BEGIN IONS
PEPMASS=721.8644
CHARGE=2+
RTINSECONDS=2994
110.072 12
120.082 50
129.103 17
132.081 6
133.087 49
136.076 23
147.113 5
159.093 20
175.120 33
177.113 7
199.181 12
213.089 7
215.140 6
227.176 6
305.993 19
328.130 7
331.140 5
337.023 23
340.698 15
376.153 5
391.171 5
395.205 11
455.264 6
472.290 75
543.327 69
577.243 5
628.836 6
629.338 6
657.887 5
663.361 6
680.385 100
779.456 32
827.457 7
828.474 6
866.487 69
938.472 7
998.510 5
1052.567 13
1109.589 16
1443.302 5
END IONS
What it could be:
* ADFGWSVHAPSLR: 0.99
Elemental formula: C66H95N19O18; Precursor mass error: +2.8 ppm; Intensity explained: 70%; Bonds covered: 9 of 12; Taxon: Homo sapiens; Precursor neutral mass: 1441.714 Da; Order not fixed by the main ion series: A1-D2, P10-L12
Annotated peaks:
175.120 → y1
472.290 → y4
543.327 → y5
680.385 → y6
340.698 → y6^2+
779.456 → y7
866.487 → y8
1052.567 → y9
1109.589 → y10
628.836 → y11^2+
577.243 → b5
455.264 → y4-NH3
663.361 → y6-NH3
331.140 → int. GWS
395.205 → int. SVHA
110.072 → imm H
120.082 → imm F
159.093 → imm W
629.338 → y11^2+ isotope

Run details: The biological source of the sample is Homo sapiens. The experiment used HCD for fragmentation.